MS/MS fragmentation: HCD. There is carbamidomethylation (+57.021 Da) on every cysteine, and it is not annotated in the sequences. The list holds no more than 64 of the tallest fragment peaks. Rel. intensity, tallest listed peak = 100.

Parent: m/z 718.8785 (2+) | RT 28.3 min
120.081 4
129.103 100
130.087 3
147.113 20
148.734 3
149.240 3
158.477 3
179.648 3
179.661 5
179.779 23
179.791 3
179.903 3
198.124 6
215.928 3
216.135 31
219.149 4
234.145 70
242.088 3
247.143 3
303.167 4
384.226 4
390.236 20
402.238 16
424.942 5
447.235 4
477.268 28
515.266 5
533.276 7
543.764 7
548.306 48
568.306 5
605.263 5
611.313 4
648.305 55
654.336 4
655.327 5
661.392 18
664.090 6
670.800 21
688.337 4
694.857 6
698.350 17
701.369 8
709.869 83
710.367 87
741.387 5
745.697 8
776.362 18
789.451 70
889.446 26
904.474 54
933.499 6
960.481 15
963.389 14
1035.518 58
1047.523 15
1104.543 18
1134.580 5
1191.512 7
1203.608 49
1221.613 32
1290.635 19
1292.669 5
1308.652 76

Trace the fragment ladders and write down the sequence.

Precursor: m/z 718.8785; charge: 2+; neutral mass: 1435.742 Da.

Starting from water plus a proton (19.018), the y series reads from the C-terminus:
y1 147.113: +128.095 = K
y2 234.145: +87.032 = S
y 390.236: +156.091 = tentatively R, or G + V, order unknown
y 477.268: +87.032 = S
y 548.306: +71.038 = A
y 661.392: +113.086 = L/I
y 789.451: +128.059 = tentatively Q, or A + G, order unknown
y 904.474: +115.023 = D
y 1035.518: +131.044 = M
y 1134.580: +99.062 = V
y 1221.613: +87.033 = S
y 1308.652: +87.039 = S
From the final y ion to the whole peptide (MH+): 128.10 = K

From the N-terminus, the b series, with one proton (1.007) as its origin:
b2 216.135: +215.128 = tentatively K + S, order unknown
b3 303.167: +87.032 = S
b4 402.238: +99.071 = V
b5 533.276: +131.038 = M
b6 648.305: +115.029 = D
b 776.362: +128.057 = tentatively Q, or A + G, order unknown
b 889.446: +113.084 = L/I
b 960.481: +71.035 = A
b 1047.523: +87.042 = S
b 1104.543: +57.020 = G
b 1203.608: +99.065 = V
b 1290.635: +87.027 = S
Remaining mass between the last b ion and MH+ - H2O: 128.10 = K

These steps get as far as KSSVMD[gap 128.057]LASGVSK, leaving the gaps open. Any L could be I.

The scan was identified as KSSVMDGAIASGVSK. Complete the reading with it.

Gap 128.057 -> GA (128.059)
Its calculated mass is 1435.734 Da, and the precursor gives 1435.742.

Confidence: confident, 99%
Interpreted peaks:
147.113,y1
234.145,y2
390.236,y4
477.268,y5
548.306,y6
661.392,y7
789.451,y9
904.474,y10
1035.518,y11
1134.580,y12
1221.613,y13
611.313,y13^2
1308.652,y14
216.135,b2
303.167,b3
402.238,b4
533.276,b5
648.305,b6
776.362,b8
889.446,b9
960.481,b10
1047.523,b11
1104.543,b12
1203.608,b13
1290.635,b14
129.103,y1-H2O
130.087,y1-NH3
198.124,b2-H2O
384.226,b4-H2O
515.266,b5-H2O
543.764,b12-H2O^2
709.869,precursor-H2O^2
710.367,precursor-NH3^2